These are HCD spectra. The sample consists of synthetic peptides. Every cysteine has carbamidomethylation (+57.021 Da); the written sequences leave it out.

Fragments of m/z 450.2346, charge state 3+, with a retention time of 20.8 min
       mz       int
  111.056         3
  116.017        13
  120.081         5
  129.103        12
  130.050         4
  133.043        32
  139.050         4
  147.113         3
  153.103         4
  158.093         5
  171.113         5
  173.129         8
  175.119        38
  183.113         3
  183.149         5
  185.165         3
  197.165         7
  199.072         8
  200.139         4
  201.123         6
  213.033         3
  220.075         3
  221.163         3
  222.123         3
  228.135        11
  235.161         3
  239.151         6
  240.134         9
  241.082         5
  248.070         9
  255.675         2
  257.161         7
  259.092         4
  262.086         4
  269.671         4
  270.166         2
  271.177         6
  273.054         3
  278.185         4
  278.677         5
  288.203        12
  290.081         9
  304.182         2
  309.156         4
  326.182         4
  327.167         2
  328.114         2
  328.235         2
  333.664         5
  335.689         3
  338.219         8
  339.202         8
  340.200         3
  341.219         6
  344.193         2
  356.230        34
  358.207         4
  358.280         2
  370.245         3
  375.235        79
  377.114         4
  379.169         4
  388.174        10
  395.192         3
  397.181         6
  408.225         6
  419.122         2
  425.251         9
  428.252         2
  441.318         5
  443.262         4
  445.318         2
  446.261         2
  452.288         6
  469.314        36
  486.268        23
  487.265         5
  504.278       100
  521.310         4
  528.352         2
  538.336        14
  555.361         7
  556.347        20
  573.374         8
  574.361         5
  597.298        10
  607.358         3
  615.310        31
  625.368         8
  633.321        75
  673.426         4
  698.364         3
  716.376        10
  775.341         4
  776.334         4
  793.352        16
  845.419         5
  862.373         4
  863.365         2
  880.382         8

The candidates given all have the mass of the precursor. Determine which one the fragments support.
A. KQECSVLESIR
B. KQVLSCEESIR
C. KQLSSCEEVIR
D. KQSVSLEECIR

Which one? B, KQVLSCEESIR. Match counts for b and y ions: 6 for A, 16 for B, 4 for C and 5 for D.

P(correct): 99%
Peak identities: [(175.119, "y(1)"), (288.203, "y(2)"), (375.235, "y(3)"), (504.278, "y(4)"), (633.321, "y(5)"), (793.352, "y(6)"), (397.181, "y(6)(2+)"), (880.382, "y(7)"), (257.161, "b(2)"), (356.230, "b(3)"), (469.314, "b(4)"), (235.161, "b(4)(2+)"), (556.347, "b(5)"), (278.677, "b(5)(2+)"), (716.376, "b(6)"), (845.419, "b(7)"), (158.093, "y(1)-NH3"), (271.177, "y(2)-NH3"), (358.207, "y(3)-NH3"), (486.268, "y(4)-H2O"), (615.310, "y(5)-H2O"), (775.341, "y(6)-H2O"), (388.174, "y(6)-H2O(2+)"), (862.373, "y(7)-H2O"), (863.365, "y(7)-NH3"), (239.151, "b(2)-H2O"), (240.134, "b(2)-NH3"), (120.081, "b(2)-H2O(2+)"), (338.219, "b(3)-H2O"), (339.202, "b(3)-NH3"), (452.288, "b(4)-NH3"), (538.336, "b(5)-H2O"), (269.671, "b(5)-H2O(2+)"), (270.166, "b(5)-NH3(2+)"), (698.364, "b(6)-H2O"), (328.235, "a(3)"), (441.318, "a(4)"), (528.352, "a(5)"), (173.129, "internal LS-CO"), (183.113, "internal LS-H2O"), (200.139, "internal QV-CO"), (201.123, "internal LS"), (220.075, "internal SC-CO"), (228.135, "internal QV"), (241.082, "internal EE-H2O"), (248.070, "internal SC"), (259.092, "internal EE"), (262.086, "internal CE-CO"), (290.081, "internal CE"), (341.219, "internal QVL"), (377.114, "internal SCE"), (419.122, "internal CEE"), (428.252, "internal QVLS"), (133.043, "C(cam) immonium")]